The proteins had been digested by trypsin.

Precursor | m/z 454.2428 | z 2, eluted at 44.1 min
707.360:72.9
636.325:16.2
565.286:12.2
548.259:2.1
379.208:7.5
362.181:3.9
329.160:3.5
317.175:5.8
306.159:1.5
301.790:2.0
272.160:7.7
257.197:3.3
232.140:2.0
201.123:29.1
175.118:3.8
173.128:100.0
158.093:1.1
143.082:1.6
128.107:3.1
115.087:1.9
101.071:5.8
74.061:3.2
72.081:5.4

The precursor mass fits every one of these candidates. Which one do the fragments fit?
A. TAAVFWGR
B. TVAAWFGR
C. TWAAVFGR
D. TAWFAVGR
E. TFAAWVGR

Option B, TVAAWFGR.

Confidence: 0.99
Peak assignments:
- y1, 175.118
- y2, 232.140
- y3, 379.208
- y4, 565.286
- y5, 636.325
- y6, 707.360
- b2, 201.123
- b3, 272.160
- y1-NH3, 158.093
- y3-NH3, 362.181
- y4-NH3, 548.259
- a1, 74.061
- a2, 173.128
- int AA-CO, 115.087
- int AA, 143.082
- int AAW, 329.160
- immonium V, 72.081